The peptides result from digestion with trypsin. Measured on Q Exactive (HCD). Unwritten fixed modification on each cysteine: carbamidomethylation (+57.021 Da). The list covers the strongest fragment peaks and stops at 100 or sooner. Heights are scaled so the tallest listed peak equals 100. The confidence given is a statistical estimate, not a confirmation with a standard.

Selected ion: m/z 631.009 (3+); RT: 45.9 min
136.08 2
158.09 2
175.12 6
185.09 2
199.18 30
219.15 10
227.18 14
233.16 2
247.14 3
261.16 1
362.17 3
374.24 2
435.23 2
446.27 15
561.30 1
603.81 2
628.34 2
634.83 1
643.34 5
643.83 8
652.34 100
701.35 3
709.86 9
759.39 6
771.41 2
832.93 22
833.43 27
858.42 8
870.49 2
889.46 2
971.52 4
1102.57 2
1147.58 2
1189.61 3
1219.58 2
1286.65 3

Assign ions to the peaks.
652.34 (y12^2+), 199.18 (a2), 833.43 (y15^2+ M+1), 832.93 (y15^2+), 446.27 (y4), 227.18 (b2), 219.15 (internal FV-28), 709.86 (y13^2+), 643.83 (y12-17^2+), 759.39 (y14^2+), 175.12 (y1), 643.34 (y12-18^2+), 971.52 (y9-17), 1286.65 (y12-17), 247.14 (internal FV), 1189.61 (y11-17), 701.35 (y13-17^2+), 362.17 (internal FVD), 889.46 (y16^2+), 185.09 (internal PS), 771.41 (y7-17), 603.81 (y11^2+), 1102.57 (y10-17), 158.09 (y1-17), 233.16 (internal IF-28), 374.24 (b3), 561.30 (y5), 261.16 (internal IF)

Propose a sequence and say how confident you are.
  IIFVDPSMTVRADITGR, near certain, 99%

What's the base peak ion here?
m/z 652.34 represents y12^2+, namely the last 12 residues (PSMTVRADITGR), charge 2+.

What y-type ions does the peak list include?
y1, y4, y5, y11, y12, y13, y14, y15 and y16.

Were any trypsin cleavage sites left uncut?
Yes, 1: after R11.

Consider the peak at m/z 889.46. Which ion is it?
Ion y16^2+ is the peak at m/z 889.46: the last 16 residues (IFVDPSMTVRADITGR), charge 2+.